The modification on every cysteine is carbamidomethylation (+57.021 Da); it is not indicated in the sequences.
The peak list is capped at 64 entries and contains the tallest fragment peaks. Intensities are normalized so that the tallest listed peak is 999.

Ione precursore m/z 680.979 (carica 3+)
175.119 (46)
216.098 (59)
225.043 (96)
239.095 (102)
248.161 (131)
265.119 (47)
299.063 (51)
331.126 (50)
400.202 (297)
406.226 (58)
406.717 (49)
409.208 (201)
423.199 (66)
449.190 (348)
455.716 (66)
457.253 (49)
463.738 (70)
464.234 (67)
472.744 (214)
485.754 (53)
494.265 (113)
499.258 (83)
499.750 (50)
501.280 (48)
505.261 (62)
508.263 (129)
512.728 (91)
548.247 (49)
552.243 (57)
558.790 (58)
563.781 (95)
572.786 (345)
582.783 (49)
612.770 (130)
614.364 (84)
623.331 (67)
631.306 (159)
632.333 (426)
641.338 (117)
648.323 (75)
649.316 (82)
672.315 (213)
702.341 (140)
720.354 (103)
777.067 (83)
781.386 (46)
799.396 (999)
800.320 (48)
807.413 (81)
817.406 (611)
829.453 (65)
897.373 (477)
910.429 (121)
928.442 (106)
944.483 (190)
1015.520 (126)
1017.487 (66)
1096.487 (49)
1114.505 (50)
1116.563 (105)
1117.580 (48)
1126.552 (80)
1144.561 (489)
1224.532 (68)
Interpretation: KRSELSQDAEPAGS(ph)QETK - confident
PTMs: phosphorylation on S14 | Formula: C79H134N25O36P | Matched intensity: 61% | Observed mass: 2039.915 Da
What each peak is:
175.119 (46) [unknown]
216.098 (59) [SQ internal]
225.043 (96) [unknown]
239.095 (102) [unknown]
248.161 (131) [y2]
265.119 (47) [unknown]
299.063 (51) [unknown]
331.126 (50) [SQD internal]
400.202 (297) [y8-H3PO4²⁺]
406.226 (58) [b7-H2O²⁺]
406.717 (49) [b7-NH3²⁺]
409.208 (201) [unknown]
423.199 (66) [unknown]
449.190 (348) [y8²⁺]
455.716 (66) [unknown]
457.253 (49) [unknown]
463.738 (70) [b8-H2O²⁺]
464.234 (67) [b8-NH3²⁺]
472.744 (214) [b8²⁺]
485.754 (53) [unknown]
494.265 (113) [unknown]
499.258 (83) [b9-H2O²⁺]
499.750 (50) [b9-NH3²⁺]
501.280 (48) [b4]
505.261 (62) [y4]
508.263 (129) [b9²⁺]
512.728 (91) [unknown]
548.247 (49) [unknown]
552.243 (57) [unknown]
558.790 (58) [unknown]
563.781 (95) [b10-H2O²⁺]
572.786 (345) [b10²⁺]
582.783 (49) [unknown]
612.770 (130) [unknown]
614.364 (84) [b5]
623.331 (67) [unknown]
631.306 (159) [y6-H3PO4]
632.333 (426) [unknown]
641.338 (117) [unknown]
648.323 (75) [precursor-H3PO4³⁺]
649.316 (82) [unknown]
672.315 (213) [unknown]
702.341 (140) [y7-H3PO4]
720.354 (103) [unknown]
777.067 (83) [unknown]
781.386 (46) [unknown]
799.396 (999) [y8-H3PO4]
800.320 (48) [y7]
807.413 (81) [unknown]
817.406 (611) [unknown]
829.453 (65) [b7]
897.373 (477) [y8]
910.429 (121) [unknown]
928.442 (106) [y9-H3PO4]
944.483 (190) [b8]
1015.520 (126) [b9]
1017.487 (66) [unknown]
1096.487 (49) [unknown]
1114.505 (50) [y11-H3PO4]
1116.563 (105) [a10]
1117.580 (48) [a10+i]
1126.552 (80) [b10-H2O]
1144.561 (489) [b10]
1224.532 (68) [unknown]

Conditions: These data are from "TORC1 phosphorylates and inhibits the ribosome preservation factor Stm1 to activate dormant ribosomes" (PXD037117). Species in the dataset: Saccharomyces cerevisiae and Homo sapiens. Acquisition was done on Orbitrap Fusion Lumos.